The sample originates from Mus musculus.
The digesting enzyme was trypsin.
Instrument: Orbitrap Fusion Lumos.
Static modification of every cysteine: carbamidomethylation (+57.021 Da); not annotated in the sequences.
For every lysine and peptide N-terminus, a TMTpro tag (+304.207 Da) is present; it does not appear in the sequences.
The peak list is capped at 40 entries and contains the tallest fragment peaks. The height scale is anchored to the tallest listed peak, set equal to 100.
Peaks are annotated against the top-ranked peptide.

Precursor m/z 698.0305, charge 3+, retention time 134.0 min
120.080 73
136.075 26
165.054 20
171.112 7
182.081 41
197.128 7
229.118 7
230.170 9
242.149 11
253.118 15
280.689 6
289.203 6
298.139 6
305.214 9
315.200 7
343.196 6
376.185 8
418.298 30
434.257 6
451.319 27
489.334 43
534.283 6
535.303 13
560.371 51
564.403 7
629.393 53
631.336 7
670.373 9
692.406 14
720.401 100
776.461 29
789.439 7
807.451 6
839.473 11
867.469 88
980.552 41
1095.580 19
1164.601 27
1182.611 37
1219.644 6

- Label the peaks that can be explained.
  182.08 → y_1 +Y
253.12 → y_2 +A
418.30 → b_1 +L
489.33 → b_2 +A
560.37 → b_3 +A
720.40 → b_4 +C
867.47 → b_5 +F
980.55 → b_6 +L
1095.58 → b_7 +D
1182.61 → b_8 +S
1164.60 → b_8-H2O
692.41 → a_4
839.47 → a_5
171.11 → internal LG
229.12 → internal LD
242.15 → internal GLA
343.20 → internal ATLG
376.19 → internal FLD
120.08 → immonium F
136.08 → immonium Y
305.21 → cleaved tag

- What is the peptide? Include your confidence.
  LAACFLDSMATLGLAAY [0.99]

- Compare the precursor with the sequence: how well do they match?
  -0.4 ppm, based on a calculated m/z of 698.0308.

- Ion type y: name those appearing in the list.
  y1 and y2.

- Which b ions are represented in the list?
  b1, b2, b3, b4, b5, b6, b7 and b8.

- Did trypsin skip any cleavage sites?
  Count: 0.